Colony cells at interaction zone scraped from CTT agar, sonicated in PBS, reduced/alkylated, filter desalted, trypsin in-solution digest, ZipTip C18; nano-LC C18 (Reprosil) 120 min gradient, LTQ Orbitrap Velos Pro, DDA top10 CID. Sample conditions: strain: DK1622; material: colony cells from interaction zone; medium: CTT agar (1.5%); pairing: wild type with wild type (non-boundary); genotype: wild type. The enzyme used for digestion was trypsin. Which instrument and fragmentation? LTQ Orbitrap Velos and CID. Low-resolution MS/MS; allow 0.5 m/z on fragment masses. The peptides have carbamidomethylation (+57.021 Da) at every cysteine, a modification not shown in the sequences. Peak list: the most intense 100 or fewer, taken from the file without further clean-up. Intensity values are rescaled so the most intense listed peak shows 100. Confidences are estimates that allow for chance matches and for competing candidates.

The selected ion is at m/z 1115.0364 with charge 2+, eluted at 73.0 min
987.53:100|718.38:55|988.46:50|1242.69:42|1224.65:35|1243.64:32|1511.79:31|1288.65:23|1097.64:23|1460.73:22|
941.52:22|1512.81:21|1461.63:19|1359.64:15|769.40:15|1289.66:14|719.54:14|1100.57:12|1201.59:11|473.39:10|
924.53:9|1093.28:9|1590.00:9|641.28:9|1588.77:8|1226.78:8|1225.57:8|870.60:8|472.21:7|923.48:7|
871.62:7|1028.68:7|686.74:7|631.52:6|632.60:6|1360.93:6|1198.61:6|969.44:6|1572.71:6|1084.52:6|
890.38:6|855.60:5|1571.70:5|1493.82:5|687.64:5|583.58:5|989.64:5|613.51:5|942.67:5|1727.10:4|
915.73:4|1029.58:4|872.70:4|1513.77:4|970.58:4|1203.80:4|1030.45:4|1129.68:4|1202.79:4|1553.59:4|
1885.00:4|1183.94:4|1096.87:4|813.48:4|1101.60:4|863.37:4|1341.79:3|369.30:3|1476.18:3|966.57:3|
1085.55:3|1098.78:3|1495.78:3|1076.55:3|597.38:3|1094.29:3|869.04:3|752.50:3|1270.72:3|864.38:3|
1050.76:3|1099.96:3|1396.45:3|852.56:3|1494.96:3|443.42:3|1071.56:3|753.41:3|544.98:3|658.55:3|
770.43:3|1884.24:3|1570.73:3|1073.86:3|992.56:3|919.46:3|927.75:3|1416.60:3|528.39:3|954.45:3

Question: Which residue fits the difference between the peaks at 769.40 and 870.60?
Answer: The peaks are 101.20 apart, matching threonine (T) with residue mass 101.05.

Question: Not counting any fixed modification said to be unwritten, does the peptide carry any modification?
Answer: Modifications to report: none.

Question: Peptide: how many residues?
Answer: The peptide has 21 residues.

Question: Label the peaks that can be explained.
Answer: [(641.28, "b(5)"), (718.38, "y(7)"), (719.54, "y(7) isotope"), (752.50, "b(6)-NH3"), (769.40, "b(6)"), (770.43, "b(6) isotope"), (852.56, "b(7)-H2O"), (870.60, "b(7)"), (890.38, "y(9)"), (923.48, "b(8)-H2O"), (924.53, "b(8)-NH3"), (941.52, "b(8)"), (942.67, "b(8) isotope"), (969.44, "y(10)-H2O"), (970.58, "y(10)-H2O isotope"), (987.53, "y(10)"), (988.46, "y(10) isotope"), (1100.57, "y(11)"), (1129.68, "b(10)"), (1201.59, "y(12)"), (1224.65, "b(11)-H2O"), (1242.69, "b(11)"), (1243.64, "b(11) isotope"), (1270.72, "y(13)-H2O"), (1288.65, "y(13)"), (1289.66, "y(13) isotope"), (1359.64, "y(14)"), (1460.73, "y(15)"), (1461.63, "y(15) isotope"), (1493.82, "b(14)-H2O"), (1494.96, "b(14)-H2O isotope"), (1511.79, "b(14)"), (1512.81, "b(14) isotope"), (1570.73, "y(16)-H2O"), (1571.70, "y(16)-NH3"), (1572.71, "y(16)-NH3 isotope"), (1588.77, "y(16)")]

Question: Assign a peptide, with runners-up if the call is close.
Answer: LGWFHQTASTLPGDGSNLGDR
Confidence in the match: 0.99

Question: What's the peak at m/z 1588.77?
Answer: The peak at m/z 1588.77 is assigned to y(16), which represents the last 16 residues (QTASTLPGDGSNLGDR), charge 1+.